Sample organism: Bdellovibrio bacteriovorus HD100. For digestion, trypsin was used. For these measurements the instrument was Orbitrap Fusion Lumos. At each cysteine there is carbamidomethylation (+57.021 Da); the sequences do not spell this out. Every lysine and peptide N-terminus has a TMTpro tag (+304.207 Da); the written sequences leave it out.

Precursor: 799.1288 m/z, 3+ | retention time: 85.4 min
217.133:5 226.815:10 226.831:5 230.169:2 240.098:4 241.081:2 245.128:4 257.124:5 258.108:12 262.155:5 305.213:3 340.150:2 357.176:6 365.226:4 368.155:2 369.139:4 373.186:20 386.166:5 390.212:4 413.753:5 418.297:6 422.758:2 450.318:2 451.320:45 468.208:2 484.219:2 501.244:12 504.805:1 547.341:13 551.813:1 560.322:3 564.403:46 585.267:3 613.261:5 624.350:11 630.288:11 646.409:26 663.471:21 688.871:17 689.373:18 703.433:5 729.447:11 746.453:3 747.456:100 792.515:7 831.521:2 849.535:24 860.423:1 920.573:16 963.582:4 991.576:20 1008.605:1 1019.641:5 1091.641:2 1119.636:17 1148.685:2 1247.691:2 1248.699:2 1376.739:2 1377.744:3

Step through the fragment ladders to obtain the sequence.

The precursor ion at m/z 799.1288 carries charge 3+, so its neutral mass is 2394.365 Da.

y series, reading in from the C-terminus, initial value water plus a proton (19.018):
y1 451.320: +432.302 = K(+304.21)
y2 564.403: +113.083 = L/I
y3 663.471: +99.068 = V
y4 792.515: +129.044 = E
y5 849.535: +57.020 = G
y6 920.573: +71.038 = A
y7 1019.641: +99.068 = V
y8 1148.685: +129.044 = E
Delta (MH+ - last y): 1246.69 = unidentified residues

The b-ion series, read from the N-terminus, with a start of 1.007 (one proton):
b1 418.297: +417.290 = L/I with the terminal +304.21
b2 547.341: +129.044 = E
b3 646.409: +99.068 = V
b4 747.456: +101.047 = T
b6 991.576: +244.120 = a gap that could be F + P, or L/I + M
b7 1119.636: +128.060 = Q
b8 1247.691: +128.055 = Q
b9 1376.739: +129.048 = E

What the steps support is LEVT{244.120}QQEVAGEVLK; they leave the rest open. Each L may be isoleucine.

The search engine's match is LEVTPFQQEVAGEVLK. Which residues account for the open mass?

244.120 Da is PF, whose residues add up to 244.121.
Total: 2394.366 Da calculated, 2394.365 Da from the precursor.

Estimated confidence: near certain
Ion assignments: int. PF-CO at 217.133, int. QE-H2O at 240.098, int. PF at 245.128, int. QQ at 257.124, int. QE at 258.108, whole tag at 305.213, int. QEV at 357.176, int. QQE-H2O at 368.155, int. PFQ at 373.186, int. QQE at 386.166, b1+ at 418.297, y1+ at 451.320, int. PFQQ at 501.244, b2+ at 547.341, y2+ at 564.403, int. PFQQE at 630.288, b3+ at 646.409, y3+ at 663.471, b4-H2O+ at 729.447, b4+ at 747.456, y4+ at 792.515, y5-H2O+ at 831.521, y5+ at 849.535, y6+ at 920.573, a6+ at 963.582, b6+ at 991.576, y7+ at 1019.641, a7+ at 1091.641, b7+ at 1119.636, y8+ at 1148.685, b8+ at 1247.691, b8+ isotope at 1248.699, b9+ at 1376.739, b9+ isotope at 1377.744